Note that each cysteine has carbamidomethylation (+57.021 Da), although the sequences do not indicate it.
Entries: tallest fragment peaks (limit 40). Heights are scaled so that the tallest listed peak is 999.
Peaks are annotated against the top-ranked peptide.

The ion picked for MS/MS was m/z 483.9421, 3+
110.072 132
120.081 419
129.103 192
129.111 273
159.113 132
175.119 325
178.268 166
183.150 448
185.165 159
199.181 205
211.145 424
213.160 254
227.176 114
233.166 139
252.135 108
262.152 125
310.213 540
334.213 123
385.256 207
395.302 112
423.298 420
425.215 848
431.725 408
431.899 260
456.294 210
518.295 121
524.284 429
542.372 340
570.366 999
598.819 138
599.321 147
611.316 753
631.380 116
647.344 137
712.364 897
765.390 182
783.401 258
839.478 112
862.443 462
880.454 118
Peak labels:
175.119,y1+ +R
262.152,y2+ +S
425.215,y3+ +Y
524.284,y4+ +V
611.316,y5+ +S
712.364,y6+ +T
783.401,y7+ +A
880.454,y8+ +P
211.145,b2+ +PL
310.213,b3+ +V
423.298,b4+ +L
570.366,b5+ +F
765.390,y7-H2O+
862.443,y8-H2O+
431.725,y8-H2O++
183.150,a2+
395.302,a4+
542.372,a5+
185.165,int LV-CO
213.160,int LV
120.081,imm. F
Peptide: PLVLFPATSVYSR [very strong]
Modifications: none; Theoretical neutral mass: 1448.8028 Da; Error: +1.2 ppm; Share of listed intensity explained: 75%; Cleavages seen: 11 of 12; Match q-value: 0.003; Residues the ladder does not order: P1-L2

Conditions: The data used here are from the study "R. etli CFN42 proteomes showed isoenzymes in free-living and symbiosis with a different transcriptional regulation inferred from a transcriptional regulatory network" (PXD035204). Organism: Rhizobium etli CFN 42. The sample: strain: CFN42; material: free-living cells; setting: free-living culture; time: 6 h growth; medium: minimal medium with ammonium chloride and succinate. Digestion enzyme: trypsin. Spectra from LTQ, fragmentation method HCD.